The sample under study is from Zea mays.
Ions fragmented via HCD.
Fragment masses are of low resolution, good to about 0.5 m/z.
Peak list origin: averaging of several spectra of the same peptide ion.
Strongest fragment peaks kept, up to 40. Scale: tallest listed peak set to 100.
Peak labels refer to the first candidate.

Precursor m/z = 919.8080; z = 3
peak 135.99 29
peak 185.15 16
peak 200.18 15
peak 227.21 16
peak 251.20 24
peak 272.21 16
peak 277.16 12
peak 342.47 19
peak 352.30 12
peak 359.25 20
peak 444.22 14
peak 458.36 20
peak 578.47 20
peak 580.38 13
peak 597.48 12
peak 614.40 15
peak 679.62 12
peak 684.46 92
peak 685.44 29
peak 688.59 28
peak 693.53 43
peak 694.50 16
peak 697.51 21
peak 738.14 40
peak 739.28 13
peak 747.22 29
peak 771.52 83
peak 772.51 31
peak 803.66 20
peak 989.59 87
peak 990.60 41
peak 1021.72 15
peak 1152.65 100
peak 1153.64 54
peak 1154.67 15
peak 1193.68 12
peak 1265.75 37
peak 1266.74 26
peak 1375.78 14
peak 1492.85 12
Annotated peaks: 272.21 is y2 +PR, 359.25 is y3 +S, 458.36 is y4 +V, 684.46 is y6 +PE, 771.52 is y7 +S, 989.59 is y9 +AF, 1152.65 is y10 +Y, 1265.75 is y11 +L, 251.20 is b2 +LH, 352.30 is b3 +T, 578.47 is b5 +LL, 693.53 is b6 +D, 1021.72 is b10, 1193.68 is b12 +N[+0.9840]G, 597.48 is b12++, 697.51 is b14++ +LS, 1492.85 is b15 +V, 747.22 is b15++, 803.66 is b16++ +L, 1375.78 is b14-H2O, 688.59 is b14-H2O++, 738.14 is b15-H2O++, 685.44 is y6 isotope, 694.50 is b6 isotope, 772.51 is y7 isotope, 990.60 is y9 isotope, 1153.64 is y10 isotope, 1266.74 is y11 isotope
Proposed peptide: LHTLLDPSGSN[+0.9840]GLSVLYAFSPEVSPR 0.99
Mods: deamidation on N11; Elemental formula: C124H193N31O40; Cleavages seen: 15 of 25